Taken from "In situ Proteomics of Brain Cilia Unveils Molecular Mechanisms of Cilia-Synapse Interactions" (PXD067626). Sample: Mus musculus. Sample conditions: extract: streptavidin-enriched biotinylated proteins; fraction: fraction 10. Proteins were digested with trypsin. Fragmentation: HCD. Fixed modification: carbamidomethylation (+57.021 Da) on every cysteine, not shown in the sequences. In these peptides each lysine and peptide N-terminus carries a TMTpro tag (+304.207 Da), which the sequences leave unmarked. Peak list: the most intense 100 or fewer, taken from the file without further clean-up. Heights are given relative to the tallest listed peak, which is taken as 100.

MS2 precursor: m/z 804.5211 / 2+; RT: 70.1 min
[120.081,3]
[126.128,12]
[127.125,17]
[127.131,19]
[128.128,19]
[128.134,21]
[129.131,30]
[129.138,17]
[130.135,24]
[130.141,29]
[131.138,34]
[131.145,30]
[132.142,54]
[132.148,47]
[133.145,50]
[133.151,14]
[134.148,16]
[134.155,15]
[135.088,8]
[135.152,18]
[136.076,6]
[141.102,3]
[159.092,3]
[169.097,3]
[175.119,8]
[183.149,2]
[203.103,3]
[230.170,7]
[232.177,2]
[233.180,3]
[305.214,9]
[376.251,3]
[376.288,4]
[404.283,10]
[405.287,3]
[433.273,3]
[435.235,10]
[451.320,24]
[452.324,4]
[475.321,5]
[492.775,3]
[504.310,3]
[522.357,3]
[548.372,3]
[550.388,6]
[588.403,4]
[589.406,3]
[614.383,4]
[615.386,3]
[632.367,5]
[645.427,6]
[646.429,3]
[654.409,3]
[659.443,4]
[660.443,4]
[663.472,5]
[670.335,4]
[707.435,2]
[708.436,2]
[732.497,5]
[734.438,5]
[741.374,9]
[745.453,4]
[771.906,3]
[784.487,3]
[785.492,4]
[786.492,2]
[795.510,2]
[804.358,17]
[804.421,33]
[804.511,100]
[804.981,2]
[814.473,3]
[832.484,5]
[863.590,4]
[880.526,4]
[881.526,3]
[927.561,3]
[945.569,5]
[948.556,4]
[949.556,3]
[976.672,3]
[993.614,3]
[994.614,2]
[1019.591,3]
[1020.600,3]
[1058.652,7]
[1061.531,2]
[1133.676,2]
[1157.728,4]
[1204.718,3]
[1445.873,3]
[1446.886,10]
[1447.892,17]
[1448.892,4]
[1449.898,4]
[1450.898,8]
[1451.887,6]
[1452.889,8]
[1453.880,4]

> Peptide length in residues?
10 residues long.

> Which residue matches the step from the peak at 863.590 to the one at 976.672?
Gap of 113.082 observed, consistent with residue mass 113.084 for leucine or isoleucine (L/I).

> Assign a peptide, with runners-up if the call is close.
GAAQLSILVK, near certain

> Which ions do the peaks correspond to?
tag reporter at 132.14; tag reporter at 133.15; tag reporter at 132.15; tag reporter at 131.14; tag reporter at 131.15; tag reporter at 129.13; tag reporter at 130.14; tag reporter at 130.14; y1 at 451.32; tag reporter at 128.13; tag reporter at 128.13; tag reporter at 127.13; tag reporter at 135.15; tag reporter at 129.14; tag reporter at 127.13; tag reporter at 134.15; tag reporter at 134.16; tag reporter at 133.15; tag reporter at 126.13; tag ion at 305.21; b8 at 1058.65; y2 at 550.39; b6 at 832.48; b7 at 945.57; b4 at 632.37; y3 at 663.47; b9 at 1157.73; b5 at 745.45; y5 at 863.59; y1 isotope at 452.32; b7-H2O at 927.56; y6 at 976.67; b6-H2O at 814.47; b3 at 504.31; b2 at 433.27; precursor-H2O++ at 795.51

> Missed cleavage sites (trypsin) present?
Count: 0.

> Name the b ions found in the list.
b2, b3, b4, b5, b6, b7, b8 and b9.

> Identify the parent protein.
Gamma-tubulin complex component 4 (Tubgcp4, Q9D4F8), residues 608 to 617.

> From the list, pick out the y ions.
y1, y2, y3, y5 and y6.